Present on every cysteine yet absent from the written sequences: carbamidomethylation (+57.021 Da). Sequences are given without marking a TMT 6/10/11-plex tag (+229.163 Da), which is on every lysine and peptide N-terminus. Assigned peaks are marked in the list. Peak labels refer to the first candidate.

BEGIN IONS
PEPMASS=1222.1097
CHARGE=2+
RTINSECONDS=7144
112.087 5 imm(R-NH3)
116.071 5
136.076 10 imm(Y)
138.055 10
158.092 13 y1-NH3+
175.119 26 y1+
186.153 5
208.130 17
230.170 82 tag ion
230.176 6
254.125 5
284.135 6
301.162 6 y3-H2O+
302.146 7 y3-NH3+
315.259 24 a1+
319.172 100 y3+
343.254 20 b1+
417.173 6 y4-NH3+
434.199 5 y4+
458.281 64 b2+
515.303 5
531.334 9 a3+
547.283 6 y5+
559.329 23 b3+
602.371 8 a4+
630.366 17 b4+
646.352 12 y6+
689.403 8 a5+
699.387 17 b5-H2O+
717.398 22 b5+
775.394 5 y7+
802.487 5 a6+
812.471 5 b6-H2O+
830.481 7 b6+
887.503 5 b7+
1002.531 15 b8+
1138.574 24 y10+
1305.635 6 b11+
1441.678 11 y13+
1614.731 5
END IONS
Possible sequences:
#1 IDTASLGDSTDSYIEVLDGSR - 0.99
Modifications: only the fixed ones
Molecular formula: C100[13C]4H168N25[15N]O41
Mass error: +3.4 ppm
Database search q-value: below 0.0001
Residues the ladder does not order: S9-D11, S12-I14, G19-S20

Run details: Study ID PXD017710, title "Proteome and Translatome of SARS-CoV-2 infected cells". Sample from Homo sapiens. Sample details: run type: fraction series; material: cells; fraction: 2. Protease: trypsin. Which instrument and fragmentation? Q Exactive HF and HCD.